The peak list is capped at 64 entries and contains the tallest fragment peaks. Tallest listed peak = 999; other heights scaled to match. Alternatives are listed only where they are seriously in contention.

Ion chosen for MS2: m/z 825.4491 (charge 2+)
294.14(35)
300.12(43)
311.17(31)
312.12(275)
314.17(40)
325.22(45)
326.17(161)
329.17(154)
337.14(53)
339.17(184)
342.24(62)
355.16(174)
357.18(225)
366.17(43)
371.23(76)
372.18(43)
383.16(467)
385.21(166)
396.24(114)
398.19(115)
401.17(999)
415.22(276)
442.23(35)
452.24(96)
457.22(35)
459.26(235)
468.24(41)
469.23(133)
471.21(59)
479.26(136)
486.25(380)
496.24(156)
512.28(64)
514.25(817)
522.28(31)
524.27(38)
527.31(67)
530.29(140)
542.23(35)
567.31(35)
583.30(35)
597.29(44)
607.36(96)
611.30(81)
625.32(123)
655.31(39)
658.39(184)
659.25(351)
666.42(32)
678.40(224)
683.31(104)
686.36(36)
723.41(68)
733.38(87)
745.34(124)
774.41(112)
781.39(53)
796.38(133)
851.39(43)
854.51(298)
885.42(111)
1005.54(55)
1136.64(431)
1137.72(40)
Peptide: EEAALPGQPVKAPVML, probable, 90%
Formula: C74H124N18O22S
Theoretical neutral mass: 1648.8858 Da
Matched intensity: 54%
Cleavages seen: 7 of 15
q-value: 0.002
Organism: Camelus dromedarius
Stretches of unproven order: E1-A4, G7-Q8, P9-V10, P13-L16
Peak identities:
459.26,y4
530.29,y5
658.39,y6
854.51,y8
1136.64,y11
401.17,b4
514.25,b5
611.30,b6
796.38,b8
312.12,b3-H2O
383.16,b4-H2O
496.24,b5-H2O
486.25,a5
325.22,int PVK
385.21,int EAAL
479.26,int PGQPV

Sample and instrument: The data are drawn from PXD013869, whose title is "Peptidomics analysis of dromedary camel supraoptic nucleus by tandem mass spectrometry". Source organism: Camelus dromedarius. Supraoptic nucleus extracted in aqueous 2,5-dihydroxybenzoic acid; extracts pooled by season, fractionated on C18 HPLC (HFBA) every 2 min; selected fractions analysed by nano-LC (PepMap C18, formic acid/acetonitrile) MS/MS on Bruker Impact HD with CaptiveSpray. The sample: run type: fraction series; material: supraoptic nucleus; setting: winter; extract: aqueous 2,5-dihydroxybenzoic acid extract, C18 HPLC fraction. Digestion enzyme: none used. The instrument was impact HD.